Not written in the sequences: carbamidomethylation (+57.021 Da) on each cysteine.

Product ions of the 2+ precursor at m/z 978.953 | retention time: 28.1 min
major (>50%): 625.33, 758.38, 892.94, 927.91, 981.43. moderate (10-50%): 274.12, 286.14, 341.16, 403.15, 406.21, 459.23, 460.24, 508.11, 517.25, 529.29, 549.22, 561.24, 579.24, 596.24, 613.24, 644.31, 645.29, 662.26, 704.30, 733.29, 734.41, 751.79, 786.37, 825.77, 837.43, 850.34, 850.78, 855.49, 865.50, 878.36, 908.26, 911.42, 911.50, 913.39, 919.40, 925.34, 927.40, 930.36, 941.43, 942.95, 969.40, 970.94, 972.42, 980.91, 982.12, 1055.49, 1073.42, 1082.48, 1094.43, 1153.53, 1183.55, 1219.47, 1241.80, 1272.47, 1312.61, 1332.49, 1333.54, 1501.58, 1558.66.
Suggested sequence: PSGFQQIGSEDGEPPQQR
Certainty: about even
Peak assignments:
y9+ 1055.49
y12+ 1312.61
b6+ 645.29
b7+ 758.38

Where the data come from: Taxon: Homo sapiens. Sample details: material: esophagogastric junction tissue. The peptides come from proteins digested with trypsin. Note that the instrument was autoflex.